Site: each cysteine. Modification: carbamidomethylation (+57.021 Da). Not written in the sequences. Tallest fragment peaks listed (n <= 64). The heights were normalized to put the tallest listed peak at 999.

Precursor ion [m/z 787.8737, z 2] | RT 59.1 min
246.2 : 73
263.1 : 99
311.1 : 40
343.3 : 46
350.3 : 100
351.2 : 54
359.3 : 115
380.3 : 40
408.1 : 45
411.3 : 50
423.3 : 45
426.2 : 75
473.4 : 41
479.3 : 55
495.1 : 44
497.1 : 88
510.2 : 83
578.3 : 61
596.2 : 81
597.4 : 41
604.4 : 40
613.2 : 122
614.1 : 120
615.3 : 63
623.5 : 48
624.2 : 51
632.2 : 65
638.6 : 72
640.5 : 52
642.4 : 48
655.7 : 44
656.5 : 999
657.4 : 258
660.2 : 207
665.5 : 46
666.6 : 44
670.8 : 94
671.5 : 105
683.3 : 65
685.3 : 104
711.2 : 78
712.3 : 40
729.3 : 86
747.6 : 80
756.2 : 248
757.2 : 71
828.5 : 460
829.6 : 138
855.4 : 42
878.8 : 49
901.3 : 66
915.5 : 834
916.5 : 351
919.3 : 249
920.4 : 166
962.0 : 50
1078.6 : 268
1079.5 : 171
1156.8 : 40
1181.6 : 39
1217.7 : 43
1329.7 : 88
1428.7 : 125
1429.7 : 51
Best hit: SFDM(ox)YSGDPSLLVK (confidence 0.99)
Modifications: oxidation on M4
Monoisotopic mass: 1573.7334 Da
Precursor mass error: -0.4 ppm
Neutral mass: 1573.733 Da
Stretches of unproven order: S1-F2, G7-D8, P9-L11
Fragment ions:
m/z 246.2: y2
m/z 350.3: b3
m/z 359.3: y3
m/z 479.3: b4-H2O
m/z 497.1: b4
m/z 613.2: y11++
m/z 632.2: a5
m/z 642.4: b5-H2O
m/z 656.5: y6
m/z 657.4: y6 13C
m/z 660.2: b5
m/z 670.8: y12++
m/z 729.3: b6-H2O
m/z 828.5: y8
m/z 829.6: y8 13C
m/z 901.3: b8-H2O
m/z 915.5: y9
m/z 916.5: y9 13C
m/z 919.3: b8
m/z 920.4: b8 13C
m/z 1078.6: y10
m/z 1079.5: y10 13C
m/z 1329.7: b12
m/z 1428.7: b13
m/z 1429.7: b13 13C

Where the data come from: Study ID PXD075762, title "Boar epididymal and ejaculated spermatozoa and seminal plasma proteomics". The sample was prepared from Sus scrofa domesticus. The sample: strain: Pietrain; material: epididymal spermatozoa; health: mature fertile; fraction: gel band 15; extract: SDS extraction, SDS-PAGE in-gel tryptic digest. Enzyme used for proteolysis: trypsin. The instrument in this experiment was LTQ Orbitrap Velos; ions were fragmented by CID. The fragment scans are low resolution (about ±0.5 m/z).